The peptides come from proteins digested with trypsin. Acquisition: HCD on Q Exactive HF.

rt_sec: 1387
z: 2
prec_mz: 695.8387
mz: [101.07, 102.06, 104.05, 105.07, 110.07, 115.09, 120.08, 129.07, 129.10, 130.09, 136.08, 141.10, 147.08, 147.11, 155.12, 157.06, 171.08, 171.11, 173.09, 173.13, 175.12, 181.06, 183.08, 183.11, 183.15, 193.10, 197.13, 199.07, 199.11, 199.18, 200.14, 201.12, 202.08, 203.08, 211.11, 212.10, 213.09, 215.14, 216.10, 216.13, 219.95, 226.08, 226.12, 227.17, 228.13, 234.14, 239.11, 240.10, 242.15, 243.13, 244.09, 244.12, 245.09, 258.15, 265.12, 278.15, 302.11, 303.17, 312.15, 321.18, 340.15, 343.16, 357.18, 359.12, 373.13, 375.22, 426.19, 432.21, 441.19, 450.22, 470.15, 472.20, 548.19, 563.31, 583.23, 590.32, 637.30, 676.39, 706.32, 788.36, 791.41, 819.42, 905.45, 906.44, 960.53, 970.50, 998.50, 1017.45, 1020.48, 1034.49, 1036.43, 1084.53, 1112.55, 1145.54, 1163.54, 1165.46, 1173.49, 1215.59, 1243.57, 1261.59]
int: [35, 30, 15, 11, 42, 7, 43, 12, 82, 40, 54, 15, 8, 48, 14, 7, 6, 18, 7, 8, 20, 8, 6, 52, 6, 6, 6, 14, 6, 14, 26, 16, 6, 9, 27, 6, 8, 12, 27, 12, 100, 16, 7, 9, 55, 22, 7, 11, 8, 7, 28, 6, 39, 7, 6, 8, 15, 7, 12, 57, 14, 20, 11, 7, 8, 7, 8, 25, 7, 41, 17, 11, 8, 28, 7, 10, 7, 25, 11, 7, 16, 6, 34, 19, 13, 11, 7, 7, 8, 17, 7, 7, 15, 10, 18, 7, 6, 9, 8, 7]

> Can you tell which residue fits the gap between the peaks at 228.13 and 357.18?
The peaks are 129.05 apart, matching glutamate (E) with residue mass 129.04.

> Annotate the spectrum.
m/z 147.11: y1 +K
m/z 234.14: y2 +S
m/z 321.18: y3 +S
m/z 450.22: y4 +E
m/z 563.31: y5 +L
m/z 676.39: y6 +L
m/z 791.41: y7 +D
m/z 905.45: y8 +N
m/z 1034.49: y9 +E
m/z 1163.54: y10 +E
m/z 228.13: b2 +LN
m/z 357.18: b3 +E
m/z 129.10: y1-H2O
m/z 130.09: y1-NH3
m/z 216.13: y2-H2O
m/z 432.21: y4-H2O
m/z 1145.54: y10-H2O
m/z 211.11: b2-NH3
m/z 340.15: b3-NH3
m/z 583.23: b5-NH3
m/z 200.14: a2
m/z 343.16: internal NDL
m/z 359.12: internal END
m/z 472.20: internal ENDL
m/z 102.06: imm E

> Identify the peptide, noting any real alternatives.
LNEENDLLESSK
Assignment confidence: 99%
Alternative assignments: n/a

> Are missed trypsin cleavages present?
No, none.

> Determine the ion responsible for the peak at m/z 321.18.
Identity of m/z 321.18: y3 - the last 3 residues (SSK), charge 1+.

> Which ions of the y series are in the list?
y1, y2, y3, y4, y5, y6, y7, y8, y9 and y10.

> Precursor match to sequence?
Theoretical m/z 695.8385; mass error +0.4 ppm.